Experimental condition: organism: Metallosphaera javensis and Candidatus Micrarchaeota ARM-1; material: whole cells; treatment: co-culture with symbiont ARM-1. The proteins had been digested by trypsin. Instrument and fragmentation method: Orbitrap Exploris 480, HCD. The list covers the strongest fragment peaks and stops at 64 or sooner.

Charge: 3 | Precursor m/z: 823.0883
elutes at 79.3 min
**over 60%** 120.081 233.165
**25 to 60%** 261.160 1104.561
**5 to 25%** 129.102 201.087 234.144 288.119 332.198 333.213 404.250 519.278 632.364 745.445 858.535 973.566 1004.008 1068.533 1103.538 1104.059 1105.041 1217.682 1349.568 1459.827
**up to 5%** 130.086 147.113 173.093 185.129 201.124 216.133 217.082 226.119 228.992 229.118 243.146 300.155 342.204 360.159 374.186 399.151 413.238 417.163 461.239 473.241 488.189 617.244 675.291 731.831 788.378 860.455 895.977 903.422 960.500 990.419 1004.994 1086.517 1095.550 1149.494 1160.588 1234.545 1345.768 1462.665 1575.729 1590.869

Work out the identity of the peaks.
147.113 → y1 +K
234.144 → y2 +S
333.213 → y3 +V
404.250 → y4 +A
519.278 → y5 +D
632.364 → y6 +I
745.445 → y7 +I
858.535 → y8 +I
973.566 → y9 +D
1217.682 → y11 +IM
1345.768 → y12 +K
1459.827 → y13 +N
1590.869 → y14 +M
860.455 → y15^2 +E
895.977 → y16^2 +A
960.500 → y17^2 +E
1004.008 → y18^2 +S
1068.533 → y19^2 +E
1104.059 → y20^2 +A
1160.588 → y21^2 +I
261.160 → b2 +FI
332.198 → b3 +A
461.239 → b4 +E
129.102 → y1-H2O
130.086 → y1-NH3
216.133 → y2-H2O
1095.550 → y20-NH3^2
243.146 → b2-H2O
990.419 → b9-H2O
233.165 → a2
173.093 → int(AE-CO)
185.129 → int(IA)
201.087 → int(AE)
201.124 → int(DI-CO)
217.082 → int(ES)
229.118 → int(DI)
288.119 → int(AES)
300.155 → int(IDA)
342.204 → int(DII)
360.159 → int(IMD)
374.186 → int(MNK)
413.238 → int(IIDA)
417.163 → int(AESE)
473.241 → int(IMDI)
120.081 → immonium F
1104.561 → y20^2 13C

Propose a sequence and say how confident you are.
1. FIAESEAEMNKIMDIIIDAVSK [confident, 99%]